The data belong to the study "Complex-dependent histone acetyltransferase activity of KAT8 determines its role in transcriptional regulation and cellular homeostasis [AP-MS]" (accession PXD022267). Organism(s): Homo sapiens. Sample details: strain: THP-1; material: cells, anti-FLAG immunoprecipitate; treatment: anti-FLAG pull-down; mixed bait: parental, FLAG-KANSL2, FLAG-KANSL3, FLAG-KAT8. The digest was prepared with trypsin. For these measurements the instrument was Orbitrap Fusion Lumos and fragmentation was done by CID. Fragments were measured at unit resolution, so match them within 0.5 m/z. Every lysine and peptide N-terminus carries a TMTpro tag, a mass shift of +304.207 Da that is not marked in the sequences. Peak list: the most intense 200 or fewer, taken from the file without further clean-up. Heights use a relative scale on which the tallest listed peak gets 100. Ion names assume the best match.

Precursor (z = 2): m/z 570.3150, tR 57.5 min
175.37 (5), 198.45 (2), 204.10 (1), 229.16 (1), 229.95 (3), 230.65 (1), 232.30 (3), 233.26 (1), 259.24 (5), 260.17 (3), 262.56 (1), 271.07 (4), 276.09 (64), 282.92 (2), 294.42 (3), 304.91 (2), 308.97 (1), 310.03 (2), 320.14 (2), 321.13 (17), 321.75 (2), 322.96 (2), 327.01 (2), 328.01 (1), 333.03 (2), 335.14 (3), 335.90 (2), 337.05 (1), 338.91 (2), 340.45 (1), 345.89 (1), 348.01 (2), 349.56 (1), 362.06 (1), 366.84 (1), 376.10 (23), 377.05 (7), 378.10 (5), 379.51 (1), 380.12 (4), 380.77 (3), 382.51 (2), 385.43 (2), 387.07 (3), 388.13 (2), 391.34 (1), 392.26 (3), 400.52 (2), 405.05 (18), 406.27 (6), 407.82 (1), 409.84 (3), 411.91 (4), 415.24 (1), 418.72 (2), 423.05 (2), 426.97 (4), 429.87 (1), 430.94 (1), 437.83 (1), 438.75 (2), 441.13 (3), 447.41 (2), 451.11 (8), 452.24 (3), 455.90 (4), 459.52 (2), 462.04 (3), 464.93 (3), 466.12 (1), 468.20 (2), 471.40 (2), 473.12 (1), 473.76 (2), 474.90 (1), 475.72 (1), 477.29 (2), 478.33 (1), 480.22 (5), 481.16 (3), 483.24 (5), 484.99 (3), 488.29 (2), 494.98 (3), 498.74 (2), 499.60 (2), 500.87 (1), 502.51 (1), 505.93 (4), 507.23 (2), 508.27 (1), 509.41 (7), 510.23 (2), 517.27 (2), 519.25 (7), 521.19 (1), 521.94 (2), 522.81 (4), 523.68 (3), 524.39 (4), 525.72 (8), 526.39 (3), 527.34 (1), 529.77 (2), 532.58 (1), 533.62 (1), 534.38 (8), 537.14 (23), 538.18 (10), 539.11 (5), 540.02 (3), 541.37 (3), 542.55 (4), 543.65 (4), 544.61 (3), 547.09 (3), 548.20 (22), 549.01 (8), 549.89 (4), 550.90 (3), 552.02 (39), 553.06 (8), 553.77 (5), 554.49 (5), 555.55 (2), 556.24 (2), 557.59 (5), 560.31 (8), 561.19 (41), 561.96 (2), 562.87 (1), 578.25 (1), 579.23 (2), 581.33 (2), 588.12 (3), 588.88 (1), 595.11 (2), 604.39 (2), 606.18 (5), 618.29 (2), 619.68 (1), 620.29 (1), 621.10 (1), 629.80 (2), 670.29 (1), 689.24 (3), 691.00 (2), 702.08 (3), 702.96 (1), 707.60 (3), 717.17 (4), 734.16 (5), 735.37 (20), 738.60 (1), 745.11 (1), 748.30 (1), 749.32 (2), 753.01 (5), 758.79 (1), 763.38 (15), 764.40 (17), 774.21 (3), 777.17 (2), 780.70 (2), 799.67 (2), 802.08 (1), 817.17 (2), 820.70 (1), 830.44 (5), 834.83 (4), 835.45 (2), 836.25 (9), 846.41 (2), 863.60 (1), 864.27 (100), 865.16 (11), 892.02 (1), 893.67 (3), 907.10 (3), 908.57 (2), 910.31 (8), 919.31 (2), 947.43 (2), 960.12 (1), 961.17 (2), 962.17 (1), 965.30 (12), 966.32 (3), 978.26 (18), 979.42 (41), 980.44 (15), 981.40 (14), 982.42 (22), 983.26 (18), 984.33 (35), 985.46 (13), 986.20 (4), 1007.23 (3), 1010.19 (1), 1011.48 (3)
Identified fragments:
- b5, 864.27
- y2, 276.09
- prec-H2O++, 561.19
- b4, 735.37
- y3, 405.05
- b6, 965.30
- b5 isotope, 865.16
- b2, 519.25
- y6, 734.16
- b3, 606.18
- y3-H2O, 387.07
- b6 isotope, 966.32
Putative peptide: TLSEETR
Match confidence: high, 98%
Modified residues: only the fixed ones
Chemical formula: C41[13C]7H83N11[15N]2O18
Calculated mass: 1138.6155 Da
Intensity explained: 27%
Precursor neutral mass: 1138.615 Da
Stretches of unproven order: none